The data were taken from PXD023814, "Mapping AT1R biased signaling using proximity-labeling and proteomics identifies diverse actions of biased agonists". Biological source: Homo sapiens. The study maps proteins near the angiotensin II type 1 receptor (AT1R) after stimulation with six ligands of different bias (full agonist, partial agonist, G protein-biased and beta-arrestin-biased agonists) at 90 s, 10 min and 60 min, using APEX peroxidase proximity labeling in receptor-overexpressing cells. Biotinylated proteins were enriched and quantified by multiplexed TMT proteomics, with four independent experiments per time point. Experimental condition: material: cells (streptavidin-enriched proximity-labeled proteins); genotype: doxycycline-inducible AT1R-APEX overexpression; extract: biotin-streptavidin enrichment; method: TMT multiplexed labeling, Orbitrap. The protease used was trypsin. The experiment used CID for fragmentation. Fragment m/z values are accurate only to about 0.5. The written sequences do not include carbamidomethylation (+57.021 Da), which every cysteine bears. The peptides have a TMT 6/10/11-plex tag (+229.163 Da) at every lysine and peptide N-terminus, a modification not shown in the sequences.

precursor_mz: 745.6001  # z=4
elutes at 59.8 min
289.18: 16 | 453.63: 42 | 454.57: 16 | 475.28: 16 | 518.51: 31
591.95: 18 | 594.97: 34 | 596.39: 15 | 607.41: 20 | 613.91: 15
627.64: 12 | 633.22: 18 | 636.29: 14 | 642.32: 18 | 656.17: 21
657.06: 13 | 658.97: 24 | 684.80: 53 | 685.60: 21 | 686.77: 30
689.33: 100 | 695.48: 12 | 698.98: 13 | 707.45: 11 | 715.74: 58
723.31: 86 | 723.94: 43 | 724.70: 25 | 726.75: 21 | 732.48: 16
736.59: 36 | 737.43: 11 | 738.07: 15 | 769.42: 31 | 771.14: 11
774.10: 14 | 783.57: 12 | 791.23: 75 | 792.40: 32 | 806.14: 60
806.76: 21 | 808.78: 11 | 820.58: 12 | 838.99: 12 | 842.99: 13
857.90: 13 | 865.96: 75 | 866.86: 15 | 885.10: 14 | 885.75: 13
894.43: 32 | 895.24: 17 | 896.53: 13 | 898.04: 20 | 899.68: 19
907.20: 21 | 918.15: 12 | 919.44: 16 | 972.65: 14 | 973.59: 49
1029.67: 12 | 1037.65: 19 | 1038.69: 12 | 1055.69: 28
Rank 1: VAAAGGLHEFADSQFGHCFSWGENR
Assignment confidence: near certain, 99%
Modifications: only the fixed ones | Formula: C129[13C]4H188N37[15N]O39S | Calculated monoisotopic mass: 2978.3721 Da | Precursor mass error: -0.3 ppm | Share of listed intensity explained: 28% | Backbone bonds with an ion: 11 of 24 | Protein match: Acetyl-CoA carboxylase 1 (ACACA, Q13085) | Taxon: Homo sapiens
Fragment matches: 289.18 -> y2, 453.63 -> b8^2, 475.28 -> y4, 518.51 -> b9^2, 591.95 -> b10^2, 656.17 -> b6, 684.80 -> b12^2, 698.98 -> y11^2, 769.42 -> b7, 806.14 -> y13^2, 865.96 -> b15^2, 894.43 -> b16^2, 899.68 -> y15^2, 1037.65 -> y17^2